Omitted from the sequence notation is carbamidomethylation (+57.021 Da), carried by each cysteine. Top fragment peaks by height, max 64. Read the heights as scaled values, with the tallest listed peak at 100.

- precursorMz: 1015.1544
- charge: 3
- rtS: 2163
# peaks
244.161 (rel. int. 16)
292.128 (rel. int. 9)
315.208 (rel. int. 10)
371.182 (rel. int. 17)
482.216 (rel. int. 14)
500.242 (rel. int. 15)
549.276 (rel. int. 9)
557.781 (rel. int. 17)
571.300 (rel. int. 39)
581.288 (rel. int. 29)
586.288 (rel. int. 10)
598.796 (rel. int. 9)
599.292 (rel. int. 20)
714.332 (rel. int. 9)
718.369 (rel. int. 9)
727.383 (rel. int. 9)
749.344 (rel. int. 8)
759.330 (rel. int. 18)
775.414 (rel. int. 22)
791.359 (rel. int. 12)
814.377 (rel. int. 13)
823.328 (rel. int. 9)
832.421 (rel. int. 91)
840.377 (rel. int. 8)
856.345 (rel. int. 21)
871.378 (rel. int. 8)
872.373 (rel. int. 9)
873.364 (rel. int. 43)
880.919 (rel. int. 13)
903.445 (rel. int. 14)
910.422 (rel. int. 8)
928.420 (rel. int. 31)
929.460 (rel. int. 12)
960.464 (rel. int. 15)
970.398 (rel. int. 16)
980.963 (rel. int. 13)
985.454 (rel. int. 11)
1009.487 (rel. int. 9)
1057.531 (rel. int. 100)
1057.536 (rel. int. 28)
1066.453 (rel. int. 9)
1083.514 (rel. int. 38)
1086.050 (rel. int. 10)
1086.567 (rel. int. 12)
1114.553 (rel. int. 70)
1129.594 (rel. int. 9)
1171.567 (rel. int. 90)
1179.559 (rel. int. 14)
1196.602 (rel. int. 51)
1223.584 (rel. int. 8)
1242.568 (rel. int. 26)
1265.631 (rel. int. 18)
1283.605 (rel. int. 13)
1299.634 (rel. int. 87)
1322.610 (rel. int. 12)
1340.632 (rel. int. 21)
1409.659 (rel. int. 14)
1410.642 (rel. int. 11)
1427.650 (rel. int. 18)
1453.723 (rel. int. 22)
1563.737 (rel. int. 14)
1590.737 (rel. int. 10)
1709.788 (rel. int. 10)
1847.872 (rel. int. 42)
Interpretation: ELEQVCNPIISGLYQGAGGPGAGGFGAQAPK (prob. 98%)
Precursor error: -15.0 ppm
Bonds covered: 24 of 30
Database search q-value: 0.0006
Measured neutral mass: 3042.441 Da
Residues the ladder does not order: E1-Q4, G26-Q28, P30-K31
Peak labels:
mz,ion
244.161,y2
315.208,y3
571.300,y6
718.369,y7
775.414,y8
832.421,y9
903.445,y10
960.464,y11
1057.536,y12
1114.553,y13
557.781,y13(2+)
1171.567,y14
586.288,y14(2+)
1242.568,y15
1299.634,y16
1427.650,y17
714.332,y17(2+)
1590.737,y18
880.919,y20(2+)
1847.872,y21
980.963,y22(2+)
1086.050,y24(2+)
500.242,b4
599.292,b5
759.330,b6
873.364,b7
970.398,b8
1083.514,b9
1196.602,b10
1283.605,b11
1340.632,b12
1453.723,b13
549.276,y13-NH3(2+)
1410.642,y17-NH3
482.216,b4-H2O
581.288,b5-H2O
856.345,b7-NH3
1066.453,b9-NH3
1179.559,b10-NH3
1265.631,b11-H2O
1322.610,b12-H2O
1009.487,prec-NH3(3+)
292.128,int. YQ
371.182,int. LEQ
1086.567,y24(2+) iso1

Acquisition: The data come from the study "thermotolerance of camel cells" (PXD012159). Organism: Camelus dromedarius. Recorded for this sample: material: cells. Enzyme used for proteolysis: trypsin. For these measurements the instrument was TripleTOF 5600.